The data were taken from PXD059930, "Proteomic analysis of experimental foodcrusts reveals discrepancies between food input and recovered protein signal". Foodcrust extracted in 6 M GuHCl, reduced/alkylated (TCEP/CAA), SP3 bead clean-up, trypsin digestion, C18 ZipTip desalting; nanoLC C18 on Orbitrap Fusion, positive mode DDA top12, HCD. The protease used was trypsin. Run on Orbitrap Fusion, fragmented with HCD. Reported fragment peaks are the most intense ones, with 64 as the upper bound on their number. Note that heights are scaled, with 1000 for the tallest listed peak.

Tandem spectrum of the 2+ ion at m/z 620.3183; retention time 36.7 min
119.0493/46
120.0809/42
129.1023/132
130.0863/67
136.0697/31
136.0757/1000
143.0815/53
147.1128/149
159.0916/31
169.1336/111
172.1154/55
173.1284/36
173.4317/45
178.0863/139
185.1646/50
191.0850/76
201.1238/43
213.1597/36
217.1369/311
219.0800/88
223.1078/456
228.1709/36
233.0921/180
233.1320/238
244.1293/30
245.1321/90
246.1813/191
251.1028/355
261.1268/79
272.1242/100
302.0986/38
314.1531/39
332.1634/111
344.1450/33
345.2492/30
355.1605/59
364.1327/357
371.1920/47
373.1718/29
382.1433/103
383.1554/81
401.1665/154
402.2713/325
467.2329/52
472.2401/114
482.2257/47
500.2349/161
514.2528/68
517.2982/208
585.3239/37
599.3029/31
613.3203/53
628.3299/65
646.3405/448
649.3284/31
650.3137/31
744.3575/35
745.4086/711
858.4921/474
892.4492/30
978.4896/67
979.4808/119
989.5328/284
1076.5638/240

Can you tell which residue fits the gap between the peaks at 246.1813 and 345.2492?
The gap is 99.0679, which matches valine (V), residue mass 99.0684.

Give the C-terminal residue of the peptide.
Lysine, symbol K.

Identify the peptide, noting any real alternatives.
YAM(ox)LVEDGVVK [almost certain, 99%]

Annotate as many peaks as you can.
y1-H2O = 129.1023, y1-NH3 = 130.0863, imm. Y = 136.0757, y1 = 147.1128, int LV-CO = 185.1646, int AM(ox)-CO = 191.0850, int LV = 213.1597, int AM(ox) = 219.0800, y2-H2O = 228.1709, int M(ox)L-CO = 233.1320, y2 = 246.1813, int M(ox)L = 261.1268, int DGV = 272.1242, int EDG = 302.0986, int AM(ox)L = 332.1634, int VED = 344.1450, y3 = 345.2492, b3-H2O = 364.1327, int DGVV = 371.1920, b3 = 382.1433, int VEDG = 401.1665, y4 = 402.2713, y5 = 517.2982, y6-H2O = 628.3299, y6 = 646.3405, y7 = 745.4086, y8 = 858.4921, y10 = 1076.5638

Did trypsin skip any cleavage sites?
No, none.

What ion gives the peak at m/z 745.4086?
m/z 745.4086 is labelled y7, which refers to the last 7 residues (VEDGVVK), charge 1+.

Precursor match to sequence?
Theoretical m/z 620.3181; mass error +0.3 ppm.